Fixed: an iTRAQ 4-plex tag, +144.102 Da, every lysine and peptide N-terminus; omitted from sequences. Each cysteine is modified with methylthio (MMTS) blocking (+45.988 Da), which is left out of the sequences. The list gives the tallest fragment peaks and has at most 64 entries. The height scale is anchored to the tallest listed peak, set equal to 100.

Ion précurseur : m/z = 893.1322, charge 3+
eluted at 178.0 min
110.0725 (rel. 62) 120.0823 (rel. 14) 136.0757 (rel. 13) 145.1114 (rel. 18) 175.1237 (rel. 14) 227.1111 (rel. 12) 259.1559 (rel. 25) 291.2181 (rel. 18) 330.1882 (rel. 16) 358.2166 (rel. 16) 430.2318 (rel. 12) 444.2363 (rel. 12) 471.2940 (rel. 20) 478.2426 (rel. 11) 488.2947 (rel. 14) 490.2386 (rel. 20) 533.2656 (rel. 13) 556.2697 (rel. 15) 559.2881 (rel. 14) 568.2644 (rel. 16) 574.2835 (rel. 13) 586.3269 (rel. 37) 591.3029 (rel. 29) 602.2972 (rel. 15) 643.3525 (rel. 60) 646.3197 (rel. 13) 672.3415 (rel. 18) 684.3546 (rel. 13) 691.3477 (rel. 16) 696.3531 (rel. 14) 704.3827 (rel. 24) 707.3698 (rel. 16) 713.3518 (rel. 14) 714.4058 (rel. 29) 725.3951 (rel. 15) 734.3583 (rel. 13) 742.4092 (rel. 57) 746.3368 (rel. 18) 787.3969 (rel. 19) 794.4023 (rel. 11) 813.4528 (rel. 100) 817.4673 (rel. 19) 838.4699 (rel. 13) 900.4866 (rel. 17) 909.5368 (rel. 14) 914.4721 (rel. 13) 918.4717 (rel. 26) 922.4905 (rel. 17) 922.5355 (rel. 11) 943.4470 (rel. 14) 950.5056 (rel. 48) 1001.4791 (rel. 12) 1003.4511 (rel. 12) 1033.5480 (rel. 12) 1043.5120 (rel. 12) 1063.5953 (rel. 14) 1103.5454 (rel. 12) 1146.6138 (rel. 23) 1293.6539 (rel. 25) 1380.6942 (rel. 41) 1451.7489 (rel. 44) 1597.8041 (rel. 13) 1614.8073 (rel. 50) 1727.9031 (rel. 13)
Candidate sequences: {"NVLDGVAHIYASFNNTIITISDR": 0.99}
Precursor error: -9.2 ppm
Backbone bonds with an ion: 16 of 22
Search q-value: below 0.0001
Source protein: Small ribosomal subunit protein uS11 (rpsK, A0A2W1K8A7)
Position in protein: 17-39
Species: Acidithiobacillus ferrooxidans
Matched peaks:
591.3029  y5
704.3827  y6 +I
817.4673  y7 +I
1146.6138  y10 +NNT
1293.6539  y11 +F
1380.6942  y12 +S
1451.7489  y13 +A
1614.8073  y14 +Y
1727.9031  y15 +I
259.1559  b1 +N
358.2166  b2 +V
471.2940  b3 +L
586.3269  b4 +D
643.3525  b5 +G
742.4092  b6 +V
813.4528  b7 +A
950.5056  b8 +H
1063.5953  b9 +I
574.2835  y5-NH3
1597.8041  y14-NH3
725.3951  b6-NH3
684.3546  b12-NH3++
110.0725  H immonium
120.0823  F immonium
136.0757  Y immonium

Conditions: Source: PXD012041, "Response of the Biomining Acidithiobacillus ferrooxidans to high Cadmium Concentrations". The sample originates from Acidithiobacillus ferrooxidans ATCC 53993. Sample details: strain: ATCC 53993; material: cells; itraq mix: control (114), adapted to 100 mM CdSO4 (115), 60 min shock in 75 mM CdSO4 (116). Protein cleavage by trypsin. Instrument = TripleTOF 5600.